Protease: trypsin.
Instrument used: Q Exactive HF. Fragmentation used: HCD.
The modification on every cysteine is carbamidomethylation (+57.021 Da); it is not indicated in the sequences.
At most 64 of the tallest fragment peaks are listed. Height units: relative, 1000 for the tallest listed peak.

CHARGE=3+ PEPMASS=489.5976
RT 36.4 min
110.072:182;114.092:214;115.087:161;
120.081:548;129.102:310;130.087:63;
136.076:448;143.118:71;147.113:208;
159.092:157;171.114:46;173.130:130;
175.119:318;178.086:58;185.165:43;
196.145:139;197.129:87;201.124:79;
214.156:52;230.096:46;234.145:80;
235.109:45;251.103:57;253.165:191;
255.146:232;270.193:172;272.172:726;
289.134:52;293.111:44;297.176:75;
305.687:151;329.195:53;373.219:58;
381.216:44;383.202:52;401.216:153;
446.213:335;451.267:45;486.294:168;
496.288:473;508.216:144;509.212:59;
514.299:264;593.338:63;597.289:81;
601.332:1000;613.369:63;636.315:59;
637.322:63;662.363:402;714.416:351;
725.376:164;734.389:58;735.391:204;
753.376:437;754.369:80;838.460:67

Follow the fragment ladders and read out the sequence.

Precursor record: m/z 489.5976 | charge 3+ | neutral mass 1465.771 Da.

Take water plus a proton (19.018) as the start and read the y series from the C-terminus:
y1 175.119: +156.101 = R
y2 272.172: +97.053 = P
y3 401.216: +129.044 = E
y4 514.299: +113.083 = L/I
y5 601.332: +87.033 = S
y6 714.416: +113.084 = L/I
From the last y ion up to MH+: 752.36 = residues not identified by this step

b ions, from the N-terminus, starting at a proton (1.007):
b2 270.193: +269.186 = a gap, perhaps L/I + R
b4 496.288: +226.095 = a gap, perhaps E + P
b5 593.338: +97.050 = P
b6 753.376: +160.038 = C(+57.02)

Result: [gap 269.186][gap 226.095]PCLSLEPR, incomplete where a mass is shown. I and L are not distinguished.

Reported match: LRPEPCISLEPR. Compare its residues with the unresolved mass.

269.186 = LR (calculated 269.185)
226.095 = PE (calculated 226.095)
The peptide's calculated mass is 1465.771 Da.

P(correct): 99%
Peak annotations: internal-IS-CO at 173.130; y1 at 175.119; internal-IS at 201.124; b2-NH3 at 253.165; y2-NH3 at 255.146; b2 at 270.193; y2 at 272.172; b5²⁺ at 297.176; y3-H2O at 383.202; y3 at 401.216; b4 at 496.288; y4 at 514.299; b5 at 593.338; y5 at 601.332; y6 at 714.416; a6 at 725.376; b6 at 753.376